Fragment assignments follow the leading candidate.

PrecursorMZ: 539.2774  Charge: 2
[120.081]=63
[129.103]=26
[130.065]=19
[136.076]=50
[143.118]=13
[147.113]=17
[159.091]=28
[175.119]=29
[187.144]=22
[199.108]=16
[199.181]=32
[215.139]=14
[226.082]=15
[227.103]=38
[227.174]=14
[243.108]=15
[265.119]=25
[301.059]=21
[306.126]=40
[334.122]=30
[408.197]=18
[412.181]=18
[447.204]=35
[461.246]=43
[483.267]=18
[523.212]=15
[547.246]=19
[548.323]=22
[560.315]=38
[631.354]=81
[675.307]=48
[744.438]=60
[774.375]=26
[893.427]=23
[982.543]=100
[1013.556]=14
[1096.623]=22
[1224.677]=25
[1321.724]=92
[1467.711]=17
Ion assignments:
- 175.119: y1 +R
- 461.246: y5
- 560.315: y6 +V
- 631.354: y7 +A
- 744.438: y8 +L
- 334.122: b2 +M[Oxidation]W
- 447.204: b3 +L
- 306.126: a2
- 159.091: imm. W
Plausible peptides:
- M[Oxidation]WLAVGATGR - firm, 98%
Theoretical neutral mass: 1076.5437 Da
Precursor error: -3.2 ppm
Explained intensity: 30%
Bonds covered: 5 of 9
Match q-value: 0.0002
Taxon: Sordaria macrospora
Observed mass: 1076.540 Da
Stretches of unproven order: M1-W2, G6-G9

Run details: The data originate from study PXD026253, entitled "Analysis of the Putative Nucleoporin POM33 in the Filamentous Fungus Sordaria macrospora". Sample organism: Sordaria macrospora. The sample: material: mycelium; medium: biomalt maize medium (BMM), liquid; time: 3 days growth; extract: anti-TagRFP-T pulldown, in-gel tryptic digest. Proteolysis: trypsin. Spectra from Q Exactive HF. These are deconvoluted peaks, so an ion of higher charge, the precursor included, can appear at its 1+ m/z.